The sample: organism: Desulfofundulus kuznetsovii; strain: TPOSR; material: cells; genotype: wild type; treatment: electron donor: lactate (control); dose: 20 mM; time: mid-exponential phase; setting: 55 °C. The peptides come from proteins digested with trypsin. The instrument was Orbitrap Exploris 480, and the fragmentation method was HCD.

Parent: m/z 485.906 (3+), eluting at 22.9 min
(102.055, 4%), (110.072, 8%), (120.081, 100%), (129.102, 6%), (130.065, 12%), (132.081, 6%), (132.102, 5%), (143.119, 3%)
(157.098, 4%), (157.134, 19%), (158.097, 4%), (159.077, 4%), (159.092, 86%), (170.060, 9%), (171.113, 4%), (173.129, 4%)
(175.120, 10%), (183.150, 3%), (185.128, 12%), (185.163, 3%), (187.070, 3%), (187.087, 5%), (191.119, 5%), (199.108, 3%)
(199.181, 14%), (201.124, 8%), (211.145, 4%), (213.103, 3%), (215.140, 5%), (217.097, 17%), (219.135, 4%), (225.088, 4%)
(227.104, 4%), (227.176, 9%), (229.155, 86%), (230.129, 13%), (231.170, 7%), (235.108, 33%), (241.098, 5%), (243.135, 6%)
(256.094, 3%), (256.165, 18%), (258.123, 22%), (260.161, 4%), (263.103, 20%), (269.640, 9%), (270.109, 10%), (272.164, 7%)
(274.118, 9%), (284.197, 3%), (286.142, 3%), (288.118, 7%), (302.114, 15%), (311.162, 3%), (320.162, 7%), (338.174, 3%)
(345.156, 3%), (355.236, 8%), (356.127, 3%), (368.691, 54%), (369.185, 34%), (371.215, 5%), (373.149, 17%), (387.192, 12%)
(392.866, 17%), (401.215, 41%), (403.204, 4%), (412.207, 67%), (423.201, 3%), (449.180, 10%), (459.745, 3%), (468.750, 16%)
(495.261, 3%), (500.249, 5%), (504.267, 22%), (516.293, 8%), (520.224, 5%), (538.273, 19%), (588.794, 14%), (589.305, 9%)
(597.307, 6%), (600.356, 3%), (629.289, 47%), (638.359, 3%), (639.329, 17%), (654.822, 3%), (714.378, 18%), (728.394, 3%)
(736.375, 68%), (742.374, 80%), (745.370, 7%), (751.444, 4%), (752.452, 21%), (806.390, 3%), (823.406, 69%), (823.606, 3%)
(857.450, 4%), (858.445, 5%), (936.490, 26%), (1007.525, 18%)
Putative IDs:
#1 FDWAISPTHPER	0.99
Intensity explained: 59%
Precursor neutral mass: 1454.696 Da
Peptide ends: one end was not made by the enzyme
Order not fixed by the main ion series: P10-E11
Peak annotations: 102.055 = imm E; 110.072 = imm H; 120.081 = imm F; 157.134 = int AI-CO; 159.092 = imm W; 171.113 = int PT-CO; 173.129 = int IS-CO; 175.120 = y1; 185.128 = int AI; 199.108 = int PT; 201.124 = int IS; 227.104 = int PE; 230.129 = int WA-CO; 235.108 = a2; 258.123 = int WA; 263.103 = b2; 269.640 = y4^2; 274.118 = int DW-CO; 286.142 = int SPT; 302.114 = int DW; 311.162 = y5-H2O^2; 320.162 = y5^2; 368.691 = y6^2; 373.149 = int DWA; 401.215 = y3; 403.204 = y7-H2O^2; 412.207 = y7^2; 423.201 = int SPTH; 449.180 = b3; 459.745 = y8-H2O^2; 468.750 = y8^2; 495.261 = y9-H2O^2; 504.267 = y9^2; 520.224 = b4; 538.273 = y4; 588.794 = y10-NH3^2; 597.307 = y10^2; 654.822 = y11^2; 736.375 = y6; 823.406 = y7; 936.490 = y8; 1007.525 = y9